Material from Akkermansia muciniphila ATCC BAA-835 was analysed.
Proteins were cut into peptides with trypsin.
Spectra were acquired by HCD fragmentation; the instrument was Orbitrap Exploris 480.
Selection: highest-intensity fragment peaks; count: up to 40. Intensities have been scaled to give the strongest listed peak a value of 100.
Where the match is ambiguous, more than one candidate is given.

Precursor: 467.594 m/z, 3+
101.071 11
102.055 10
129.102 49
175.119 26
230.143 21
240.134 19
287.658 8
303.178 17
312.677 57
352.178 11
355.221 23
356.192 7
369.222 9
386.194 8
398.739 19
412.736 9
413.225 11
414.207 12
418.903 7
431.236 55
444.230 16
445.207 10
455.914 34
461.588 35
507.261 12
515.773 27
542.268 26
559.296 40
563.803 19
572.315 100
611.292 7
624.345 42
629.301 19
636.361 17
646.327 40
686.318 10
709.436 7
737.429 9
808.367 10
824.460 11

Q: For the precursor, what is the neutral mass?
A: The neutral mass is 1399.760 Da, from (m/z − 1.00728) × 3.

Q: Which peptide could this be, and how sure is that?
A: EKIRDLSQQQR
How sure: 0.99

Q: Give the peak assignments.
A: 175.119 = y1 | 303.178 = y2 | 431.236 = y3 | 559.296 = y4 | 646.327 = y5 | 515.773 = y8++ | 572.315 = y9++ | 636.361 = y10++ | 414.207 = y3-NH3 | 542.268 = y4-NH3 | 629.301 = y5-NH3 | 507.261 = y8-NH3++ | 563.803 = y9-NH3++ | 240.134 = b2-H2O | 624.345 = b5-H2O | 312.677 = b5-H2O++ | 737.429 = b6-H2O | 369.222 = b6-H2O++ | 824.460 = b7-H2O | 412.736 = b7-H2O++ | 413.225 = b7-NH3++ | 102.055 = a1 | 461.588 = p-H2O+++ | 101.071 = immonium Q

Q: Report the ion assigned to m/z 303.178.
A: The peak at m/z 303.178 is assigned to y2, which represents the last 2 residues (QR), charge 1+.

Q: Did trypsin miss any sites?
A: 2, namely after K2 and R4.